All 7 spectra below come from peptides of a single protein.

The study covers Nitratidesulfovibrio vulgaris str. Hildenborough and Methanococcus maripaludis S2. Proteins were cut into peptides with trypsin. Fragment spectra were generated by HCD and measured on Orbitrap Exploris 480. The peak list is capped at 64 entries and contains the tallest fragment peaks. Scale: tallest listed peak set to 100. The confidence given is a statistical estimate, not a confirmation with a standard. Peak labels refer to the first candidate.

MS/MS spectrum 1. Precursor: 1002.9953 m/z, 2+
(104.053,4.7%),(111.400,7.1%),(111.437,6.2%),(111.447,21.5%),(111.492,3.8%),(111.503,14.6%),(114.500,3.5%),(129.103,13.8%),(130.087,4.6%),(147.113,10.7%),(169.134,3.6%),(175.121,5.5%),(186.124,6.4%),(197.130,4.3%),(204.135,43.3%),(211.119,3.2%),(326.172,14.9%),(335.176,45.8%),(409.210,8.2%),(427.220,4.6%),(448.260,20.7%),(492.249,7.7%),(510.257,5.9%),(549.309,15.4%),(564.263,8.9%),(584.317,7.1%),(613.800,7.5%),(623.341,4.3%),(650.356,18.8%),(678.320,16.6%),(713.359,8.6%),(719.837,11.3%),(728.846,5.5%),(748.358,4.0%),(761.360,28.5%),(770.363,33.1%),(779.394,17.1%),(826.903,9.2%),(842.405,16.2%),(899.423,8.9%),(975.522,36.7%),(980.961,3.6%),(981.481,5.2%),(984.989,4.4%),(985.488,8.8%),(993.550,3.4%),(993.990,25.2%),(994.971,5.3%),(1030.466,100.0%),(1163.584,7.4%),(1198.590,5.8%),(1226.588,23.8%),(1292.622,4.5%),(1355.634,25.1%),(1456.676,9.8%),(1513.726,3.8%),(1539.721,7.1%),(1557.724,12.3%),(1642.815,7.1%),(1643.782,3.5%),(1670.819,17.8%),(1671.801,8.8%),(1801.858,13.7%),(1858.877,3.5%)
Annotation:
- b(9), 1030.47
- y(3), 335.18
- y(2), 204.14
- y(9), 975.52
- b(14)-H2O^2+, 770.36
- precursor-H2O^2+, 993.99
- b(12), 1355.63
- b(11), 1226.59
- y(4), 448.26
- y(6), 650.36
- b(15), 1670.82
- y(7), 779.39
- b(12)^2+, 678.32
- b(7), 842.41
- y(5), 549.31
- int PVE, 326.17
- y(1)-H2O, 129.10
- b(16), 1801.86
- b(14), 1557.72
- b(13)-H2O^2+, 719.84
- y(1), 147.11
- b(13), 1456.68
- b(15)-H2O^2+, 826.90
- b(8), 899.42
- b(10)^2+, 564.26
- b(6), 713.36
- b(11)^2+, 613.80
- y(11), 1163.58
- b(5), 584.32
- b(14)-H2O, 1539.72
- a(15), 1642.82
- y(2)-H2O, 186.12
- a(11), 1198.59
- b(13)^2+, 728.85
- immonium M, 104.05
- y(1)-NH3, 130.09
- int PVET, 427.22
- y(12), 1292.62
- int PV, 197.13
- int PV-CO, 169.13
- b(17), 1858.88
- b(2)-NH3, 211.12
Best hit: ARLNEEEGMPVETTLMGK [99%]

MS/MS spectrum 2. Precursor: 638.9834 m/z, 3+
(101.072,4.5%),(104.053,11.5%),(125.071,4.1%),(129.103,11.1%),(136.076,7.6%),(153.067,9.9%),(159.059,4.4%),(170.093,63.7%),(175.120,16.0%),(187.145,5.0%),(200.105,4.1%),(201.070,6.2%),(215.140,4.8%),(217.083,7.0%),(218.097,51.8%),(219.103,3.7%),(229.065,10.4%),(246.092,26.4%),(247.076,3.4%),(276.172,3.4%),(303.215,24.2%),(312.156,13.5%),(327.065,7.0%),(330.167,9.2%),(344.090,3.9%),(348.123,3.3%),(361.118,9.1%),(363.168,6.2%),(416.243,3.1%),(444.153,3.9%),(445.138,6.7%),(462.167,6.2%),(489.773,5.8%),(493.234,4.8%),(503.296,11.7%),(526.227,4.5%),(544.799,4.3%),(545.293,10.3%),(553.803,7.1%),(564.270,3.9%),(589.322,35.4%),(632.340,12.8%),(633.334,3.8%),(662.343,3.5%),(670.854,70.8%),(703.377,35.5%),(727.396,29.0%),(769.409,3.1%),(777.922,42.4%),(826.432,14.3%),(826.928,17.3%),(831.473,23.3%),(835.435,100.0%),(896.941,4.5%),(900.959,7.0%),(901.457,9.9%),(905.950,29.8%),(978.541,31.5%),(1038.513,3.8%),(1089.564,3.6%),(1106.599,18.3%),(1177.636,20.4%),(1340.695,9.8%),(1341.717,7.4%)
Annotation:
- y(14)^2+, 835.44
- y(11)^2+, 670.85
- a(2), 218.10
- y(13)^2+, 777.92
- y(6), 703.38
- y(10)^2+, 589.32
- y(8), 978.54
- y(12)^2+, 727.40
- b(2), 246.09
- y(2), 303.22
- y(7), 831.47
- y(10), 1177.64
- y(9), 1106.60
- y(14)-NH3^2+, 826.93
- y(1), 175.12
- y(14)-H2O^2+, 826.43
- int DTL-H2O, 312.16
- y(5), 632.34
- y(4), 503.30
- immonium M, 104.05
- b(2)-NH3, 229.07
- y(9)-NH3^2+, 545.29
- y(15)^2+ isotope, 901.46
- y(11), 1340.70
- int DTL, 330.17
- b(3), 361.12
- immonium Y, 136.08
- y(9)^2+, 553.80
- int DT, 217.08
- y(15)^2+, 900.96
- b(4)-NH3, 445.14
- b(4), 462.17
- int YAQ, 363.17
- y(8)^2+, 489.77
- int TL-CO, 187.15
- int TL, 215.14
- int DTLY, 493.23
- immonium Q, 101.07
- y(9)-H2O^2+, 544.80
- int AQ, 200.11
- b(4)-H2O, 444.15
- b(3)-NH3, 344.09
- y(9)-NH3, 1089.56
- y(11)-NH3^2+, 662.34
- int MD, 247.08
- int FK, 276.17
- int MDT, 348.12
- y(13)-NH3^2+, 769.41
- y(7)^2+, 416.24
Best hit: NMDTLYAQFKAEAEKR [90%]

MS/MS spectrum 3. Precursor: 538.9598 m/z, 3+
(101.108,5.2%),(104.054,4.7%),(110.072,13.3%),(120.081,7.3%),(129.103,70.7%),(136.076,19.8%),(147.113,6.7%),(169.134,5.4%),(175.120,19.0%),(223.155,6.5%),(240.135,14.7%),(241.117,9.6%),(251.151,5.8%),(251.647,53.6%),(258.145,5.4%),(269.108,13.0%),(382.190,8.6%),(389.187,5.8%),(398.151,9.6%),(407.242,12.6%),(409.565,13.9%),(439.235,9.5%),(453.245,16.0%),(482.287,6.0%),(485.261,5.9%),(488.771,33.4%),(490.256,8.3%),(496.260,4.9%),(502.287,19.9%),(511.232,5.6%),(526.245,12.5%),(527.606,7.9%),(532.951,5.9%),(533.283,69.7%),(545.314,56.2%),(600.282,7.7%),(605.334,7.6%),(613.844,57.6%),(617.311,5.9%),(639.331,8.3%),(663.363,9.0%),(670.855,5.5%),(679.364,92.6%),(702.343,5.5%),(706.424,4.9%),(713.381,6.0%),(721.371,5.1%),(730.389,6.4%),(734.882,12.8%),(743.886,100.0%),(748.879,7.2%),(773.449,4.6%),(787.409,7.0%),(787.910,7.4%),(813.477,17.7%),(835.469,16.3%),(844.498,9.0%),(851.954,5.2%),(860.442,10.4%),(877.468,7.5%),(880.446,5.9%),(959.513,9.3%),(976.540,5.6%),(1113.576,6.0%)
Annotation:
- y(12)^2+, 743.89
- y(11)^2+, 679.36
- precursor-NH3^3+, 533.28
- y(10)^2+, 613.84
- y(9)^2+, 545.31
- y(4)^2+, 251.65
- y(8)^2+, 488.77
- y(4), 502.29
- y(1), 175.12
- y(11)^3+, 453.25
- b(2)-H2O, 240.14
- y(10)^3+, 409.57
- immonium H, 110.07
- int MH, 269.11
- y(12)-H2O^2+, 734.88
- b(4), 526.25
- y(7)-NH3, 860.44
- b(2)-NH3, 241.12
- int EMH, 398.15
- y(7)^2+, 439.24
- y(8)-NH3, 959.51
- int MHI, 382.19
- b(5), 639.33
- y(5)-NH3, 600.28
- y(10)-NH3^2+, 605.33
- y(7), 877.47
- immonium F, 120.08
- int HI-CO, 223.16
- b(9), 1113.58
- precursor-H2O^3+, 532.95
- y(4)-NH3, 485.26
- y(5), 617.31
- int HI, 251.15
- b(3), 389.19
- int EMHI, 511.23
- y(8), 976.54
- y(11)-NH3^2+, 670.86
- b(2), 258.15
- a(1), 101.11
- b(6)-NH3, 721.37
- y(12)^3+, 496.26
- immonium M, 104.05
Best hit: KEMHIVFLDNGRR [99%]

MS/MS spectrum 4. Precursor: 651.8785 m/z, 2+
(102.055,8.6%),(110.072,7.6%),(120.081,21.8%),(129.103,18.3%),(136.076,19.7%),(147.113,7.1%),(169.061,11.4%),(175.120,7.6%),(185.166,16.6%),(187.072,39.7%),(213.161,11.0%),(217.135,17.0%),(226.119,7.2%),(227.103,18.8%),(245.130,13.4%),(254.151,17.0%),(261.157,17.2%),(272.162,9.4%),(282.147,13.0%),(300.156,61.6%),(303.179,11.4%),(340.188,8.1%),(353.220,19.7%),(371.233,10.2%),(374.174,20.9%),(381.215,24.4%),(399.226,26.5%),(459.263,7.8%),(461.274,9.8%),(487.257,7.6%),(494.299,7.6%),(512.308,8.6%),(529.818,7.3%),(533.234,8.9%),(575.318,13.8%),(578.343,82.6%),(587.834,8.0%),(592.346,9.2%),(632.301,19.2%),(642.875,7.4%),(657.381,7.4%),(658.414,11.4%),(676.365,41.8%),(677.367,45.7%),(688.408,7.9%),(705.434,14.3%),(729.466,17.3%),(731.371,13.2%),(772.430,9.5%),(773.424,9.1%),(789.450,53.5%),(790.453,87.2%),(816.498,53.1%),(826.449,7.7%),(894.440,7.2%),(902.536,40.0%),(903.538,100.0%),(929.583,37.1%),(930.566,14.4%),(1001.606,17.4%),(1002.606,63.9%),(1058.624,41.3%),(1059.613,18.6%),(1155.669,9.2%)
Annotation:
- y(10)^2+, 578.34
- y(7), 816.50
- y(9), 1058.62
- y(8), 929.58
- immonium F, 120.08
- b(3), 374.17
- y(1)-H2O, 129.10
- y(6), 729.47
- int LSA-H2O, 254.15
- a(2), 217.14
- b(2), 245.13
- int LSA, 272.16
- y(10), 1155.67
- immonium E, 102.06
- int PEL, 340.19
- a(4), 459.26
- b(4), 487.26
- precursor-H2O^2+, 642.88
- y(9)^2+, 529.82
- y(1), 147.11
Best hit: FPELSAELLRK [99%]
Another precursor seems to contribute: EVIHILPQEYVVDDQR [z=3] - y(1) 175.12, y(2) 303.18, y(4) 533.23, b(5) 592.35, y(5) 632.30, b(6) 705.43, y(6) 731.37, y(7) 894.44

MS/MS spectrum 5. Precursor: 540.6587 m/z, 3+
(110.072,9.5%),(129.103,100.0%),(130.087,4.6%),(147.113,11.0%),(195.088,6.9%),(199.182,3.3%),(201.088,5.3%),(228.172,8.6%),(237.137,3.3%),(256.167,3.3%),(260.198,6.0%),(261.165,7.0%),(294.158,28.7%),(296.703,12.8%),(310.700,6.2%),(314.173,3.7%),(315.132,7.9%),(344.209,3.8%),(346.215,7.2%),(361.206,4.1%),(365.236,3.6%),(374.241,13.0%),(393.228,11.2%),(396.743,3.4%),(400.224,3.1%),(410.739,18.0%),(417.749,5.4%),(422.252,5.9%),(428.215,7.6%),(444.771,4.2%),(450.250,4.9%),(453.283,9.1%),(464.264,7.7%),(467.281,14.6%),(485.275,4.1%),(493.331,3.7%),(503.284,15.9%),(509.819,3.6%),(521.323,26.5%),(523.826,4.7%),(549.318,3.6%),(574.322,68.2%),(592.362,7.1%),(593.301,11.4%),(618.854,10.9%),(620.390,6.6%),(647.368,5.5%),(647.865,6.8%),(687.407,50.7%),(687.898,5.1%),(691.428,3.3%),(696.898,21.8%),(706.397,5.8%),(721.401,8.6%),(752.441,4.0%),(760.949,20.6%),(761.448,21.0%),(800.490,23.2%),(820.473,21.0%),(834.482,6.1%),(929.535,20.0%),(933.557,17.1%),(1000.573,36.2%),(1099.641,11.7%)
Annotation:
- y(1)-H2O, 129.10
- y(5), 574.32
- y(6), 687.41
- y(9), 1000.57
- int VGH, 294.16
- b(5), 521.32
- y(7), 800.49
- y(13)^2+, 696.90
- b(8), 820.47
- y(14)^2+ isotope, 761.45
- y(14)^2+, 760.95
- y(8), 929.54
- b(8)^2+, 410.74
- b(9), 933.56
- y(4), 503.28
- b(9)^2+, 467.28
- y(3), 374.24
- y(10), 1099.64
- int VGHV, 393.23
- y(1), 147.11
- y(11)^2+, 618.85
- immonium H, 110.07
- b(2), 228.17
- int AEN, 315.13
- int LAEN, 428.22
- b(7)^2+, 346.22
- b(5)^2+, 261.17
- int GH, 195.09
- y(12)^2+ isotope, 647.87
- b(6), 620.39
- b(6)^2+, 310.70
- y(2), 260.20
- int KVGH, 422.25
- y(12)^2+, 647.37
- int AE, 201.09
- y(13)-H2O^2+, 687.90
- b(10)^2+, 523.83
- y(1)-NH3, 130.09
- y(4)-H2O, 485.28
- y(14)-NH3^2+, 752.44
- y(6)^2+, 344.21
- int AEL, 314.17
- b(7), 691.43
- int HV, 237.14
Best hit: VKVGHVAELLAENLK [99%]

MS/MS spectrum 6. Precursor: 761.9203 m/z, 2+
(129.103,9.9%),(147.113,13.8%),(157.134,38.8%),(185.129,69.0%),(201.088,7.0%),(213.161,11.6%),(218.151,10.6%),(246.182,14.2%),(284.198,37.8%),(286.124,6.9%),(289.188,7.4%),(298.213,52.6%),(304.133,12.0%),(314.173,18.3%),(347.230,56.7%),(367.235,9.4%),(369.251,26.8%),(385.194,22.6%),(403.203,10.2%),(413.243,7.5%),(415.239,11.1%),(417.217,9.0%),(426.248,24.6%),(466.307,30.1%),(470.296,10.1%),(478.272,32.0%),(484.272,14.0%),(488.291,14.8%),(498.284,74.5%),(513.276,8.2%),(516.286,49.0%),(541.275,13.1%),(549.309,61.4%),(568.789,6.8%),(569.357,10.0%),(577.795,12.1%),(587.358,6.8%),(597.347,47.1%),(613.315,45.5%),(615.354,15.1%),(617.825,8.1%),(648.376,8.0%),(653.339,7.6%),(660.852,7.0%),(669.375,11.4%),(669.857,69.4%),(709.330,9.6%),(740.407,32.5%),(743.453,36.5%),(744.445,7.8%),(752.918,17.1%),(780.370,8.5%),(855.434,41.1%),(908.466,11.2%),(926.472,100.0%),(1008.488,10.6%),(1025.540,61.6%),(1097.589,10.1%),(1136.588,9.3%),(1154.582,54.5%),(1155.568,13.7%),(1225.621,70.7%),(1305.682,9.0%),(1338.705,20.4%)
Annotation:
- y(9), 926.47
- y(12), 1225.62
- y(13)^2+, 669.86
- b(2), 185.13
- y(10), 1025.54
- y(11), 1154.58
- b(3), 298.21
- y(12)^2+, 613.32
- y(8), 855.43
- a(2), 157.13
- y(7), 740.41
- b(4), 369.25
- y(4), 426.25
- y(13), 1338.71
- int IAE, 314.17
- precursor-H2O^2+, 752.92
- y(1), 147.11
- y(5), 541.28
- y(11)^2+, 577.80
- y(6), 669.38
- y(9)-H2O, 908.47
- y(2), 218.15
- b(11), 1097.59
- y(1)-H2O, 129.10
- b(13), 1305.68
- y(10)^2+, 513.28
- b(12)^2+, 617.83
- b(13)^2+, 653.34
- int IAEV, 413.24
- y(3), 289.19
- y(13)-H2O^2+, 660.85
- int AE, 201.09
- y(11)-H2O^2+, 568.79
Best hit: AIIAEVADAKDHAAK [99%]

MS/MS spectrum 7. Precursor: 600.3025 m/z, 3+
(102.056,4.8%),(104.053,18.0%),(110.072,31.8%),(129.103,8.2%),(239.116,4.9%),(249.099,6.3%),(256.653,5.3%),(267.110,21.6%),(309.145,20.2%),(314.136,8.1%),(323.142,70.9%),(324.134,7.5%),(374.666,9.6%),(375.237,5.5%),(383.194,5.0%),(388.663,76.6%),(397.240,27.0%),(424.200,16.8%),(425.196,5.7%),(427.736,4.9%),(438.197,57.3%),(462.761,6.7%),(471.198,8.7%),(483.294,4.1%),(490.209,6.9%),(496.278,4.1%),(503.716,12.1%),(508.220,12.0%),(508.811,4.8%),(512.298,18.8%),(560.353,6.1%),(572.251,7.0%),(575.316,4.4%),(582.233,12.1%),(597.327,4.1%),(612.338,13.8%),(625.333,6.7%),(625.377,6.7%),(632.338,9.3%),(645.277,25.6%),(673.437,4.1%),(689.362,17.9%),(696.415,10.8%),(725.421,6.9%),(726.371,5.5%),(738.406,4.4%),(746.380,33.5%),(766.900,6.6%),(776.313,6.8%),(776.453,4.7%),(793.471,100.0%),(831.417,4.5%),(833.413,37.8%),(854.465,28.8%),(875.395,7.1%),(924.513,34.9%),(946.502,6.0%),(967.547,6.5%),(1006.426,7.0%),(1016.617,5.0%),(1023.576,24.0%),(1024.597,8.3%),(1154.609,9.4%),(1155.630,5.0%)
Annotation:
- y(7), 793.47
- b(7)^2+, 388.66
- b(6)^2+, 323.14
- b(8)^2+, 438.20
- y(8), 924.51
- immonium H, 110.07
- y(7)^2+, 397.24
- b(6), 645.28
- y(9), 1023.58
- b(2), 267.11
- y(4), 512.30
- immonium M, 104.05
- b(9)^2+, 503.72
- b(5), 508.22
- y(6), 696.42
- y(10), 1154.61
- b(6)-H2O^2+, 314.14
- b(3), 324.13
- b(8), 875.40
- b(9), 1006.43
- b(5)-H2O, 490.21
- b(7), 776.31
- y(5), 625.38
- y(8)^2+, 462.76
- y(14)^2+, 766.90
- b(2)-H2O, 249.10
- y(3), 375.24
- y(4)^2+, 256.65
- a(2), 239.12
- immonium E, 102.06
- y(7)-NH3, 776.45
- y(15)^2+, 831.42
Best hit: HEGPSHMVMPAIHLSR [99%]
Another precursor seems to contribute: KTPGVEIEISGGGSGNGIK [z=3] - b(5) 483.29, y(6) 575.32, b(6) 612.34, y(7) 632.34, y(8) 689.36, b(7) 725.42, y(9) 746.38, y(10) 833.41, b(8) 854.47, y(11) 946.50, b(9) 967.55

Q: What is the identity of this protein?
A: Iron-sulfur cluster-binding protein (DVU_3033, Q726S3, Nitratidesulfovibrio vulgaris).

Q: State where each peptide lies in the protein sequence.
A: AIIAEVADAKDHAAK (49-63), NMDTLYAQFKAEAEKR (64-79), HEGPSHMVMPAIHLSR (146-161), KEMHIVFLDNGRR (287-299), ARLNEEEGMPVETTLMGK (388-405), FPELSAELLRK (658-668), VKVGHVAELLAENLK (703-717).

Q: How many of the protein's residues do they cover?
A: 104 of its 717 residues (15%).